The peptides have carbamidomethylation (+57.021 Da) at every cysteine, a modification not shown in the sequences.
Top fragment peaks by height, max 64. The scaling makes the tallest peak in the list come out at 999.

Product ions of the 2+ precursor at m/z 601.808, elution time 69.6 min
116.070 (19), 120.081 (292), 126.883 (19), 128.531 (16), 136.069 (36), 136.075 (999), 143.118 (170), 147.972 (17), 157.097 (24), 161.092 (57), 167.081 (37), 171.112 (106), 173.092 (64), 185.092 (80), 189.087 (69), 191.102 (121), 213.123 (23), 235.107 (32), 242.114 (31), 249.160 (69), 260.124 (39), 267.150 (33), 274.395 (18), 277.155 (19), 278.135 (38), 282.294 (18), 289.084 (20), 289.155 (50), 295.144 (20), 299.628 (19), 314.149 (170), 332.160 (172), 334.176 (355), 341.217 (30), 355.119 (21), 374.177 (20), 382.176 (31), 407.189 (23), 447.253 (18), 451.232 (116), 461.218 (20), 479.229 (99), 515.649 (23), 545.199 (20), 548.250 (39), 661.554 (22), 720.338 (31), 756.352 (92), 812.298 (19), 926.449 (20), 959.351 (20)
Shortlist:
1. GLYLPSFFSTA	98%
PTMs: none; Neutral mass: 1201.601 Da; Termini: one end was not made by the enzyme
Assignments:
  120.08 Imm-F
  136.08 Imm-Y
  143.12 a2
  157.10 PS-CO internal
  161.09 ST-CO internal
  167.08 PS-H2O internal
  171.11 b2
  173.09 y2-H2O
  185.09 PS internal
  189.09 ST internal
  191.10 y2
  235.11 SF internal
  249.16 LY-CO internal
  260.12 y3-H2O
  267.15 FF-CO internal
  277.16 LY internal
  278.14 y3
  295.14 FF internal
  314.15 PSF-H2O internal
  332.16 PSF internal
  334.18 b3
  382.18 SFF internal
  407.19 y4-H2O
  447.25 b4
  479.23 PSFF internal
  756.35 y7

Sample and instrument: The proteins were cleaved with trypsin. Instrument used: Orbitrap Exploris 480. Fragmentation used: HCD.